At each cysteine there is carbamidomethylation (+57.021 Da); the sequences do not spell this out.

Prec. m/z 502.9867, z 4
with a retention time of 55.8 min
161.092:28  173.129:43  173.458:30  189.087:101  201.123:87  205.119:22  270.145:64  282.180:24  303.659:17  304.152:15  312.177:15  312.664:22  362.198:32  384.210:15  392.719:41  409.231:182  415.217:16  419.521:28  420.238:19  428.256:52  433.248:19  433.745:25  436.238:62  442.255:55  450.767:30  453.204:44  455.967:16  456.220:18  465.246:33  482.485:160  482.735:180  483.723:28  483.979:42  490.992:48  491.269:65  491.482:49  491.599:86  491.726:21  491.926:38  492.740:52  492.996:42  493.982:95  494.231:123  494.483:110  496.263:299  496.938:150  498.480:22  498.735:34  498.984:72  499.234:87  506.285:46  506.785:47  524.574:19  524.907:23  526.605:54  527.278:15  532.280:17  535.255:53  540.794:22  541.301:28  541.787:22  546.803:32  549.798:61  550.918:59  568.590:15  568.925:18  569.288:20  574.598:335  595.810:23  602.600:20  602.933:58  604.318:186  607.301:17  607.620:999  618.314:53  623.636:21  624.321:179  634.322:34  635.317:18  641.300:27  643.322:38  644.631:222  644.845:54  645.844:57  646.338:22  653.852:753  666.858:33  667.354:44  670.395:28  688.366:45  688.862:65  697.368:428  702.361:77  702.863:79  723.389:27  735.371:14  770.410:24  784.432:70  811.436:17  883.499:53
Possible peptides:
* STVASM(ox)MHRQETVDCLK (0.50)
* STVASMM(ox)HRQETVDCLK (0.45)
Protein match: Calcium/calmodulin-dependent protein kinase type II subunit delta (Camk2d, Q6PHZ2)
Location: 276-292
Neutral mass: 2007.918 Da
Identified fragments (top candidate):
161.092  a2
189.087  b2
270.145  b3-H2O
455.967  y15++++
456.220  y15++++ 13C
498.480  precursor-H2O++++
498.735  precursor-NH3++++
498.984  precursor-NH3++++ 13C
499.234  precursor-NH3++++ 13C2
535.255  y4
550.918  y13+++
574.598  y14+++
607.620  y15+++
634.322  y5
641.300  y16+++
643.322  y10++
735.371  y6

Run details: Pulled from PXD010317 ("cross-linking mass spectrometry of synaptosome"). Material from Mus musculus was analysed. Sample conditions: run type: fraction series; strain: C57BL/6; material: hippocampus; extract: synaptosome fraction; treatment: DSSO cross-linking; fraction: SCX fraction 19. Enzyme: trypsin. Fragmentation: CID; instrument: LTQ Orbitrap Elite.